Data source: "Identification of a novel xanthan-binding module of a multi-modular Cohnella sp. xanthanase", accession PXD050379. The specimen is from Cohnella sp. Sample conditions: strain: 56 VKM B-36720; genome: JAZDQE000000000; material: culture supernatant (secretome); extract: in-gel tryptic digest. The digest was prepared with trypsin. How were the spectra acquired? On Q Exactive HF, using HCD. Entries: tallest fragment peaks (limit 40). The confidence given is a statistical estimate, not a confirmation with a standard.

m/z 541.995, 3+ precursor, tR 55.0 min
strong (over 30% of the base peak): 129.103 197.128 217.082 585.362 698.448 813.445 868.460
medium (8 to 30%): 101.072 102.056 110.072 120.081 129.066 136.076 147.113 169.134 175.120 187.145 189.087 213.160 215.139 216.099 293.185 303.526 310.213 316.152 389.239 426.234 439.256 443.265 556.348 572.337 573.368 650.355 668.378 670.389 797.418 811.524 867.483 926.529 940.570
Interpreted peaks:
| m/z | ion |
|---|---|
| 147.113 | y1 +K |
| 389.239 | y3 +LE |
| 585.362 | y5 +PV |
| 293.185 | y5(2+) |
| 698.448 | y6 +L |
| 811.524 | y7 +I |
| 940.570 | y8 +E |
| 443.265 | b4 |
| 556.348 | b5 +I |
| 813.445 | b7 +QE |
| 926.529 | b8 +I |
| 129.103 | y1-H2O |
| 426.234 | b4-NH3 |
| 310.213 | internal-LPV |
| 439.256 | internal-PVLE |
| 101.072 | immonium Q |
| 102.056 | immonium E |
Likeliest peptide: KISNIQEILPVLEK, confident, 99%
Calculated monoisotopic mass: 1622.9607 Da | Bond coverage: 8 of 13 | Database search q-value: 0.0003